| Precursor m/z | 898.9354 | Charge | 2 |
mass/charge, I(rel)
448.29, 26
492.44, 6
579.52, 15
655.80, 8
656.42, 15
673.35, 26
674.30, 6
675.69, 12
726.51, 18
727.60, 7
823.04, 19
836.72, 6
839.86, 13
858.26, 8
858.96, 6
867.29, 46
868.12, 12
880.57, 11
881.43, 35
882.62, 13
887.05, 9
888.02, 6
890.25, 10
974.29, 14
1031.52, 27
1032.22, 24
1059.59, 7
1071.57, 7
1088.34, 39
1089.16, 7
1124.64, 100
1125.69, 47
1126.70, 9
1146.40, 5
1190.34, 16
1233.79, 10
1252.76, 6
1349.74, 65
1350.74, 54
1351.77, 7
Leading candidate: M(ox)EGNPQPSTLFSFAVR
Probability: 90%
Mods: oxidation on M1
Precursor error: -0.0 ppm
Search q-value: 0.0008
Peak labels: b4 (448.29), y4 (492.44), y5 (579.52), b6-NH3 (656.42), b6 (673.35), b6 isotope (674.30), y12++ (675.69), y6 (726.51), y6 isotope (727.60), parent-H2O++ (890.25), b10 (1071.57), y10 (1124.64), y10 isotope (1125.69), y11 (1252.76), y12 (1349.74), y12 isotope (1350.74)

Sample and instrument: Sample: Magallana gigas. Sample conditions: material: gill mitochondria. The peptides result from digestion with trypsin. Fragmentation mode: CID. Low-resolution MS/MS; allow 0.5 m/z on fragment masses.